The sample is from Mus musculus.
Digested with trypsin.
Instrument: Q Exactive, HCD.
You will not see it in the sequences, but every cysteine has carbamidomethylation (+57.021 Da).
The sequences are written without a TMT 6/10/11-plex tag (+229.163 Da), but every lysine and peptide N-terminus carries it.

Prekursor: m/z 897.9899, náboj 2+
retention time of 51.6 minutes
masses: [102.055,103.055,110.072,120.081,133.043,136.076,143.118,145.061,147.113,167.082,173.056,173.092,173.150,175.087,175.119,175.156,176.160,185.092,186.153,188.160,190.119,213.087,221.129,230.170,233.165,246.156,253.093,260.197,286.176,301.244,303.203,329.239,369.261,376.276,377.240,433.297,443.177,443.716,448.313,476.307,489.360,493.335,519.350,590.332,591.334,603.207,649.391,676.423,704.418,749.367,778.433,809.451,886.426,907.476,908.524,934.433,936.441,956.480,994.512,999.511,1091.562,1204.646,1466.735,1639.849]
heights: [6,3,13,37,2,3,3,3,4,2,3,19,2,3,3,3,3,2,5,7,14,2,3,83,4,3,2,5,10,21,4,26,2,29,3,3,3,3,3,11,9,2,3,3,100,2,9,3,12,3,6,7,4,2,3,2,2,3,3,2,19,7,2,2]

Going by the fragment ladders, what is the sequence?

The precursor is at m/z 897.9899, its charge is 2+, and its neutral mass is 1793.965 Da.

y series (read from the C-terminus; start 19.018, water plus a proton):
y1 376.276: +357.258 = K(+229.16)
y2 489.360: +113.084 = L/I
y3 649.391: +160.031 = C(+57.02)
y4 778.433: +129.042 = E
y5 907.476: +129.043 = E
y6 994.512: +87.036 = S
y7 1091.562: +97.050 = P
y8 1204.646: +113.084 = L/I
y10 1466.735: +262.089 = a gap that could be D + F, or M + M
End of the y ladder to MH+: 328.24 = V with the terminal +229.16

Take a proton (1.007) as the start and read the b series from the N-terminus:
b1 329.239: +328.232 = V with the terminal +229.16
b2 476.307: +147.068 = F
b3 591.334: +115.027 = D
b4 704.418: +113.084 = L/I

The spectrum matches VFDIPSEECIK, whose calculated mass is 1793.964 Da. These steps cannot tell L from I.

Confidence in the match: 0.99
Interpreted peaks: 376.276 is y1 | 489.360 is y2 | 649.391 is y3 | 778.433 is y4 | 907.476 is y5 | 994.512 is y6 | 1091.562 is y7 | 1204.646 is y8 | 1466.735 is y10 | 329.239 is b1 | 476.307 is b2 | 591.334 is b3 | 704.418 is b4 | 301.244 is a1 | 448.313 is a2 | 676.423 is a4 | 167.082 is PS-H2O internal | 185.092 is PS internal | 443.177 is PSEE internal | 603.207 is PSEEC internal | 102.055 is imm. E | 120.081 is imm. F | 133.043 is imm. C(cam) | 230.170 is whole tag